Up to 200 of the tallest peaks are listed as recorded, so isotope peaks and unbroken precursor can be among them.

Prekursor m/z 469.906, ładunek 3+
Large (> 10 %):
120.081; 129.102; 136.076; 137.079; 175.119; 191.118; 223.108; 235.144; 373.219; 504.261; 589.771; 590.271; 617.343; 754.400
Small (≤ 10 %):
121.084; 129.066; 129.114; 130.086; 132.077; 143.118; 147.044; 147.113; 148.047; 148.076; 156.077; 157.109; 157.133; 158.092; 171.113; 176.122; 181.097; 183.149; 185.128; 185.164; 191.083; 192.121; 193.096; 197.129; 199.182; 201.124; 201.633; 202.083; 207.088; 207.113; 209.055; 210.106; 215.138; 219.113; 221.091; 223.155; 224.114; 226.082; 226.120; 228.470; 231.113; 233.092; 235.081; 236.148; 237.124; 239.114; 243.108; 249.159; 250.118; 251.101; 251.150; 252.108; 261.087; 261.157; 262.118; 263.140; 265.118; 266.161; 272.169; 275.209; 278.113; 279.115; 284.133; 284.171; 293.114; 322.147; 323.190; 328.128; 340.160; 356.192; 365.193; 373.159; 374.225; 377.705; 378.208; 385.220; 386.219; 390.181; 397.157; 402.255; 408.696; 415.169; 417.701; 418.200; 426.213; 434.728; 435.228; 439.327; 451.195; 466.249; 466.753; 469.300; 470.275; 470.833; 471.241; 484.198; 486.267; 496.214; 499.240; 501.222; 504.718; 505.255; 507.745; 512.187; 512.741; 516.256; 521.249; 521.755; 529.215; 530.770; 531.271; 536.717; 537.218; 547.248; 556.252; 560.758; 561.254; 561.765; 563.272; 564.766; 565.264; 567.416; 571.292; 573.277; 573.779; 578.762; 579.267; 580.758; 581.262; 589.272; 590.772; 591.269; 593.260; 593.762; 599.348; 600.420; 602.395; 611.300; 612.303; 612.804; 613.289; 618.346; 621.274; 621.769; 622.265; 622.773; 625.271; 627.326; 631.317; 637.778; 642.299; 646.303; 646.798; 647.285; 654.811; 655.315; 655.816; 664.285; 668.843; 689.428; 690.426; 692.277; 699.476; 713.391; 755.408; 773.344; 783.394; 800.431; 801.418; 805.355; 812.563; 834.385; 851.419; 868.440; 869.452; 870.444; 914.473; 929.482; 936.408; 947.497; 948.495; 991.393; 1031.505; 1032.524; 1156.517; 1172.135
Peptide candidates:
1. AFNQFSNLTTHK - very likely, 90%
Modified residues: none | Formula: C63H94N18O19 | Backbone bonds with an ion: 10 of 11 | Precursor neutral mass: 1406.696 Da
Matched peaks: 120.081 [imm(F)], 121.084 [imm(F) iso1], 129.102 [y1-H2O], 130.086 [y1-NH3], 147.113 [y1], 191.118 [a2], 192.121 [a2 iso1], 219.113 [b2], 266.161 [y2-H2O], 284.171 [y2], 385.220 [y3], 386.219 [y3 iso1], 486.267 [y4], 599.348 [y5], 668.843 [y11++], 713.391 [y6], 783.394 [y7-NH3], 800.431 [y7], 929.482 [y8-H2O], 947.497 [y8], 948.495 [y8 iso1]

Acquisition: The sample was obtained from Homo sapiens. Sample details: strain: HEK-293T; material: nuclear extract; extract: mNeonGreen-Trap immunoprecipitation. The digest was prepared with trypsin. Measured on Orbitrap Exploris 480 (HCD).